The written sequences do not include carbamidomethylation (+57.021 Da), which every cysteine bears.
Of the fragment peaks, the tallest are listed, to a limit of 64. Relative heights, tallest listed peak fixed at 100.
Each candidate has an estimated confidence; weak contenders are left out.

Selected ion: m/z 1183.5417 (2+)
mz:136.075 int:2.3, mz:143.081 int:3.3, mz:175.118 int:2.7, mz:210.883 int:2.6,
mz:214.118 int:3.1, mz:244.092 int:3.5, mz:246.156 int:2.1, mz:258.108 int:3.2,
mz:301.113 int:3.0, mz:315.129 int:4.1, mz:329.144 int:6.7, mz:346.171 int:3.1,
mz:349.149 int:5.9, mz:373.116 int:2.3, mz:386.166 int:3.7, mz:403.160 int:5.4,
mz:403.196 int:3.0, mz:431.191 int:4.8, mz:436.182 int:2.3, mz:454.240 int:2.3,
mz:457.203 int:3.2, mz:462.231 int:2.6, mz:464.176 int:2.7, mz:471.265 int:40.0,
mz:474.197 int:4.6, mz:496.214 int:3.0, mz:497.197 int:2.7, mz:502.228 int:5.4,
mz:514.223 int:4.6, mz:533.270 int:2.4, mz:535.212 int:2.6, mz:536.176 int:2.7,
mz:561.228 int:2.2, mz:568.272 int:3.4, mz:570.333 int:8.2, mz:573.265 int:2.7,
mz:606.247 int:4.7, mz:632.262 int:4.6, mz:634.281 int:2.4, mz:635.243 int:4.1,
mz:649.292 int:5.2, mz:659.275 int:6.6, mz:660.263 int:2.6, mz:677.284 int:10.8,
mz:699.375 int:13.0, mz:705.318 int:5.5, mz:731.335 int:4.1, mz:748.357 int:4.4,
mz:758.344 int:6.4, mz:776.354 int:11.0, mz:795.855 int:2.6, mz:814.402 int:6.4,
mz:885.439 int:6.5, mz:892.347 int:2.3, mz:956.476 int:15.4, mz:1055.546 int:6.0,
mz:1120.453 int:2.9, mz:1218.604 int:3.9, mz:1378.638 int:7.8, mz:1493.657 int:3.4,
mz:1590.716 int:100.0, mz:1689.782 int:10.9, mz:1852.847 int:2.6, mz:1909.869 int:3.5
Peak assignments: 175.12 y1 +R, 246.16 y2 +A, 471.27 y4 +PQ, 570.33 y5 +V, 699.38 y6 +E, 814.40 y7 +D, 885.44 y8 +A, 956.48 y9 +A, 1055.55 y10 +V, 1218.60 y11 +Y, 1378.64 y12 +C, 1493.66 y13 +D, 1590.72 y14 +P, 795.86 y14++, 1689.78 y15 +V, 1852.85 y16 +Y, 1909.87 y17 +G, 143.08 b2 +AA, 214.12 b3 +A, 329.14 b4 +D, 457.20 b5 +Q, 514.22 b6 +G, 677.28 b7 +Y, 776.35 b8 +V, 454.24 y4-NH3, 496.21 b6-H2O, 497.20 b6-NH3, 659.28 b7-H2O, 660.26 b7-NH3, 758.34 b8-H2O, 649.29 a7, 748.36 a8, 244.09 int DQ, 258.11 int AAD, 301.11 int DQG, 315.13 int ADQ, 349.15 int QGY, 373.12 int PDC, 386.17 int AADQ, 464.18 int DQGY, 536.18 int PDCY, 635.24 int PDCYV, 136.08 imm Y
Putative peptide: AAADQGYVPDCYVAADEVPQAR, probability 99%
Formula: C101H152N28O36S
Theoretical neutral mass: 2365.0645 Da
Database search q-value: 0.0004
Residues the ladder does not order: P19-Q20

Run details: The sample was obtained from Actinia fragacea. Experimental condition: material: nematocysts; extract: SDT buffer protein extract, trypsin digest. Digestion was done with trypsin. Mass spectrometer used: Q Exactive HF.